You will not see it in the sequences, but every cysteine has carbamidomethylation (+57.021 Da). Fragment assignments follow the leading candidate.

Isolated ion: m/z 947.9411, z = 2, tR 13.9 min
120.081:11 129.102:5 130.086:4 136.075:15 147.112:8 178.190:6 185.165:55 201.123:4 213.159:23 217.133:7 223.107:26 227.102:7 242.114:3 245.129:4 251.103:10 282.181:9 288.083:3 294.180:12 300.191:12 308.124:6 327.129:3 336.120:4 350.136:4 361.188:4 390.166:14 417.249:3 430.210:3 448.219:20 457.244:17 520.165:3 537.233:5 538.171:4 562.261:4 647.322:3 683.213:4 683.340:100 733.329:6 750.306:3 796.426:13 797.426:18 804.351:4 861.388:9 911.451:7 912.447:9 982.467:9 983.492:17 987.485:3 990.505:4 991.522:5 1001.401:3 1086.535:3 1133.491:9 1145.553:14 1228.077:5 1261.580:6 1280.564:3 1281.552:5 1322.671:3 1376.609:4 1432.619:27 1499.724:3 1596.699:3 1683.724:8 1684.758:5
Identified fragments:
120.081	imm. F
129.102	y1-H2O
130.086	y1-NH3
136.075	imm. Y
147.112	y1
185.165	a2
201.123	internal IS
213.159	b2
223.107	internal SY-CO
227.102	internal PE
251.103	internal SY
282.181	b3-H2O
288.083	internal GDD
294.180	y2
300.191	b3
308.124	internal SYG
336.120	internal YGD
350.136	internal DYA
390.166	internal PEY
457.244	y3
537.233	internal PEYF
683.340	y5
796.426	y6
911.451	y7
1145.553	y9
1432.619	y12
Likeliest peptide: VISYGDDYADLPEYFK - secure
Modified residues: none
Precursor mass error: +0.2 ppm
Bond coverage: 10 of 15
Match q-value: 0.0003
Observed mass: 1893.868 Da
Order not fixed by the main ion series: V1-I2, G5-D7, Y8-A9, P12-E13

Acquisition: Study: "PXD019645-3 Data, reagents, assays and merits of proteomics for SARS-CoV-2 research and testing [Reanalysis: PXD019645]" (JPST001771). Conditions of this sample: material: cells. enzyme=trypsin. Acquisition instrument: Orbitrap Fusion Lumos.